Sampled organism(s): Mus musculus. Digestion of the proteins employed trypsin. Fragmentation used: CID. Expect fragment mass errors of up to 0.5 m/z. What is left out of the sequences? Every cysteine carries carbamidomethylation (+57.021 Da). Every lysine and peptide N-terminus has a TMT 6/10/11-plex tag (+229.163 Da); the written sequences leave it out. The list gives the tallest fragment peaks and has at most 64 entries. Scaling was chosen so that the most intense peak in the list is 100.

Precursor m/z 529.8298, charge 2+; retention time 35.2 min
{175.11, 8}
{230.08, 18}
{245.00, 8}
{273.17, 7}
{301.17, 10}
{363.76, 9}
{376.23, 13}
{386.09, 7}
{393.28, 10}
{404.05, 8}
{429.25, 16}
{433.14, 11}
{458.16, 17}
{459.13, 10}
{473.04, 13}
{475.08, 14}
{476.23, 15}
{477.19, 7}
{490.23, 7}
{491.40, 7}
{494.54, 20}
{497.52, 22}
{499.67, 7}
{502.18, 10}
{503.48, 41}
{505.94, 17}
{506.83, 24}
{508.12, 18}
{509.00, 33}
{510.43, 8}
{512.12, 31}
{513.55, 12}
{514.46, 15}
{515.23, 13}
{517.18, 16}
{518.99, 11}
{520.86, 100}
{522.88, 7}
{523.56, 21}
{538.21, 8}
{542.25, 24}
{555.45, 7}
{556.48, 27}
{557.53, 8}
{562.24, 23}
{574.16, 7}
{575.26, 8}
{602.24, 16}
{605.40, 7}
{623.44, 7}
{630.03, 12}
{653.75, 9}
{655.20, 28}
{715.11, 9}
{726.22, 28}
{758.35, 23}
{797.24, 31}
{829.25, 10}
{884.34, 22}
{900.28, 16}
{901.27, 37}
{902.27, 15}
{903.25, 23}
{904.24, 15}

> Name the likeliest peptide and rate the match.
1) AQLLAASR - 0.99

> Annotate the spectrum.
y1 at 175.11; y2-NH3 at 245.00; a1 at 273.17; b1 at 301.17; y4-H2O at 386.09; y4 at 404.05; b2 at 429.25; y5 at 517.18; p-H2O^2+ at 520.86; b3 at 542.25; b4 at 655.20; b5 at 726.22; y7 at 758.35; b6 at 797.24; b7 at 884.34